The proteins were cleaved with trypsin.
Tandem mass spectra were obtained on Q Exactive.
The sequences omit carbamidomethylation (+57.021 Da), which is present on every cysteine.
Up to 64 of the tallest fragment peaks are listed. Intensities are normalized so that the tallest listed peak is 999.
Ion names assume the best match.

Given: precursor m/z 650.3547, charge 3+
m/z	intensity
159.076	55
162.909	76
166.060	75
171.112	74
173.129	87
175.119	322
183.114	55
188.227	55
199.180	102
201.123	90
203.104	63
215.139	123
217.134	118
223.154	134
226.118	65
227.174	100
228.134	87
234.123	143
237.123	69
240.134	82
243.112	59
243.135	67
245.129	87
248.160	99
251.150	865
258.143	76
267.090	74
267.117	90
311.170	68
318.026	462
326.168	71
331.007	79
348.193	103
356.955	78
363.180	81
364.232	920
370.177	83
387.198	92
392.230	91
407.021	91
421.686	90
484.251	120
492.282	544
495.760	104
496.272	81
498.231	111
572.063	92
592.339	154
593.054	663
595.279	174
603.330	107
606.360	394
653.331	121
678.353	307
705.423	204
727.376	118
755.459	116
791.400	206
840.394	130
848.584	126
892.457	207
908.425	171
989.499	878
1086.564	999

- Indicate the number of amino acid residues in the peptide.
  18 residues.

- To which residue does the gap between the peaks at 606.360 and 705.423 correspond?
  They sit 99.063 apart, and that matches valine (V) (residue mass 99.068).

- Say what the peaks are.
  y_2 +TK: 248.160
y_4 +PF: 492.282
y_7 +GNQ: 791.400
y_8 +T: 892.457
y_9 +P: 989.499
y_10 +P: 1086.564
b_2 +LH: 251.150
b_3 +I: 364.232
b_5 +IE: 606.360
b_6 +V: 705.423
y_7-H2O++: 387.198
a_2: 223.154
int GT: 159.076
int II-CO: 199.180
int IE-CO: 215.139
int PF-CO: 217.134
int QP: 226.118
int II: 227.174
int VGT-H2O: 240.134
int IE: 243.135
int PF: 245.129
int VGT: 258.143
int PTGNQ: 498.231
int PPTGNQ: 595.279

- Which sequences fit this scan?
  LHIIEVGTPPTGNQPFTK, probability 0.99

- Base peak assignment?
  Peak at m/z 1086.564, assigned y_10: the last 10 residues (PPTGNQPFTK), charge 1+.

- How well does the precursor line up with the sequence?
  Error in ppm: +0.2 (calculated m/z 650.3545).